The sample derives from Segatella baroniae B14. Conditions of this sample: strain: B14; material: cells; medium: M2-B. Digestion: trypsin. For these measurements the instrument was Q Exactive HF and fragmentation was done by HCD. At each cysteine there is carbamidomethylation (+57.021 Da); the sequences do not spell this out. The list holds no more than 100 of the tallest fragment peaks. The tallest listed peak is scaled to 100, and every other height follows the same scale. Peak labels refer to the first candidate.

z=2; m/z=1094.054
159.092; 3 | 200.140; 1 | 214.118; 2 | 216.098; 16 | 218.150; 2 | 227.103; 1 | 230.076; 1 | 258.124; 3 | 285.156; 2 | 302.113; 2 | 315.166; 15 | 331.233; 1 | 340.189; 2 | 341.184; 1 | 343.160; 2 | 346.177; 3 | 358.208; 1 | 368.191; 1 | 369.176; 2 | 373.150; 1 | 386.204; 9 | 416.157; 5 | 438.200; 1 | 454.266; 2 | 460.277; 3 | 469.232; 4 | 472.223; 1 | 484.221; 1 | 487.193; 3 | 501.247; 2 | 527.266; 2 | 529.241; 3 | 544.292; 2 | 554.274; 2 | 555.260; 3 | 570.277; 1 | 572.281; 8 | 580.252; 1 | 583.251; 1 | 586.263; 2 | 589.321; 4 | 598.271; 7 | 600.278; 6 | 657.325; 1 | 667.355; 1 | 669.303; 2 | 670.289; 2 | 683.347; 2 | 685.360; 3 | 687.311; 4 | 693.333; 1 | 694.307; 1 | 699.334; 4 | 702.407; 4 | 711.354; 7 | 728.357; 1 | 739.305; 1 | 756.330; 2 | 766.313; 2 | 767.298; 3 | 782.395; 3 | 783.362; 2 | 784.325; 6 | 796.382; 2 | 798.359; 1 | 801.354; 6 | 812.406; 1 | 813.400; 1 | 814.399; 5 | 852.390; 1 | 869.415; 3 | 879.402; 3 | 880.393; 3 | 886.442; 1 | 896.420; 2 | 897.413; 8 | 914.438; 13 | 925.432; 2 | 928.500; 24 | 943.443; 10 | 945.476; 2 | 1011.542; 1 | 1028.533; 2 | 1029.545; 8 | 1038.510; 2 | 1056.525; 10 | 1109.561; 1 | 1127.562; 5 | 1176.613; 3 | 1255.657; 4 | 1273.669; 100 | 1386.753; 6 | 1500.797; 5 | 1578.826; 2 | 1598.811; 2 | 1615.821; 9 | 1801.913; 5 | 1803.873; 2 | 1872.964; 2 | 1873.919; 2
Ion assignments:
  218.150 y2 +AK
  331.233 y3 +I
  460.277 y4 +E
  589.321 y5 +E
  702.407 y6 +L
  928.500 y8 +PE
  1029.545 y9 +T
  1176.613 y10 +F
  1273.669 y11 +P
  1386.753 y12 +I
  1500.797 y13 +N
  1615.821 y14 +D
  1801.913 y15 +W
  216.098 b2 +TN
  315.166 b3 +V
  386.204 b4 +A
  572.281 b5 +W
  687.311 b6 +D
  801.354 b7 +N
  914.438 b8 +I
  200.140 y2-H2O
  1011.542 y9-H2O
  1255.657 y11-H2O
  368.191 b4-H2O
  369.176 b4-NH3
  554.274 b5-H2O
  555.260 b5-NH3
  669.303 b6-H2O
  670.289 b6-NH3
  784.325 b7-NH3
  896.420 b8-H2O
  897.413 b8-NH3
  358.208 a4
  544.292 a5
  886.442 a8
  214.118 internal NV
  227.103 internal PE
  230.076 internal DN
  258.124 internal AW
  285.156 internal NVA
  302.113 internal WD
  340.189 internal PEL
  343.160 internal DNI
  346.177 internal PFT
  373.150 internal AWD
  416.157 internal WDN
  469.232 internal PELE
  472.223 internal VAWD
  487.193 internal AWDN
  529.241 internal WDNI
  598.271 internal PELEE
  685.360 internal PFTPEL
  711.354 internal PELEEI
  159.092 imm. W
Best candidate: TNVAWDNIPFTPELEEIAK (99%)
Modifications: none | Formula: C100H151N23O32 | Theoretical neutral mass: 2186.0895 Da | Backbone bonds with an ion: 15 of 18 | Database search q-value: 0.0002 | Order not fixed by the main ion series: T1-N2, P12-E13, A18-K19